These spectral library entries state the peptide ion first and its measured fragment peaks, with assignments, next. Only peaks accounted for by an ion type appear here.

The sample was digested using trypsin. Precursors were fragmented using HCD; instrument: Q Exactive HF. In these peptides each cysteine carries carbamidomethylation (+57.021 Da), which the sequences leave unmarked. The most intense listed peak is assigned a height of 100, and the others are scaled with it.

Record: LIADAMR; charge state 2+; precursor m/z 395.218
157.13 3 IA-CO internal
158.09 6 y1-NH3
159.08 2 AD-CO internal
175.09 2 AM-CO internal
175.12 21 y1
185.13 2 IA internal
187.07 3 AD internal
199.18 100 a2
203.09 2 AM internal
227.18 15 b2
258.11 8 ADA internal
289.13 6 y2-NH3
306.16 1 y2
360.17 3 y3-NH3
377.20 31 y3
389.15 1 ADAM internal
492.22 8 y4
546.23 3 y5-NH3
563.26 53 y5
676.34 10 y6
Conf.: firm

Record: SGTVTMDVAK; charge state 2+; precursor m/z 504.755
129.10 77 y1-H2O
130.09 36 y1-NH3
131.08 6 GT-CO internal
141.07 7 GT-H2O internal
143.12 5 VA-CO internal
145.06 41 b2
147.11 61 y1
159.08 16 GT internal
171.11 7 VA internal
200.14 9 y2-H2O
201.12 25 y2-NH3
205.10 9 TM-CO internal
218.11 13 a3
218.15 52 y2
228.10 60 b3-H2O
233.10 9 TM internal
246.11 55 b3
247.08 8 MD internal
317.22 22 y3
327.17 12 b4-H2O
348.12 38 TMD internal
432.25 19 y4
447.19 21 VTMD internal
563.29 19 y5
664.33 100 y6
763.41 27 y7
864.45 7 y8
Conf.: firm

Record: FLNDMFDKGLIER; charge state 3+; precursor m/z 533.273
120.08 100 immonium F
158.09 2 y1-NH3
175.12 9 y1
215.14 1 IE-CO internal
230.08 3 ND internal
233.17 13 a2
243.13 2 IE internal
261.16 2 b2
417.25 2 y3
587.36 4 y5
813.43 3 y7-NH3
830.47 2 y7
977.55 2 y8
Conf.: firm